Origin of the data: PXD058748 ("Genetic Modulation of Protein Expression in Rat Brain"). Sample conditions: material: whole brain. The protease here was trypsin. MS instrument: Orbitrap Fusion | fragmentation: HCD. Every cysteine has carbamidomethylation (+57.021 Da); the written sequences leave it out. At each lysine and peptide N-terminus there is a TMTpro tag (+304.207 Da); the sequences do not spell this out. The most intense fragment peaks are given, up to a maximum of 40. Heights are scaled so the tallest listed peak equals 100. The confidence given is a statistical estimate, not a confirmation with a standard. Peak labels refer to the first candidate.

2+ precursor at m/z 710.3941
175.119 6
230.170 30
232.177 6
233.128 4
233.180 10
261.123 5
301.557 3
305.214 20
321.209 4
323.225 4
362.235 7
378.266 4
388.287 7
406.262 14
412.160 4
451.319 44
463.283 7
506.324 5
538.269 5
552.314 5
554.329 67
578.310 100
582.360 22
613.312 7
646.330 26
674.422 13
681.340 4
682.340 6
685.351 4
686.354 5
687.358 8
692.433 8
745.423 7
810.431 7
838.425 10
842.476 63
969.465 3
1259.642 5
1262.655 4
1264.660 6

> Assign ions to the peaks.
int. PY-CO 233.128 | int. PY 261.123 | intact tag 305.214 | a1+ 378.266 | b1+ 406.262 | y1+ 451.319 | b2+ 463.283 | b3+ 578.310 | y2+ 582.360 | y3+ 745.423 | a5+ 810.431 | b5+ 838.425 | y4+ 842.476 | b6+ 969.465

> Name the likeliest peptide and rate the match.
TGDPYMK (confidence 0.99)

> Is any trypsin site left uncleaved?
None present.

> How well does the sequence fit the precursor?
Referenced to the computed m/z of 710.3935, the error is +0.8 ppm.

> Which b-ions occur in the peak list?
b1, b2, b3, b5 and b6.

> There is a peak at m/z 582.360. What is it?
m/z 582.360 is y2+: the last 2 residues (MK), charge 1+.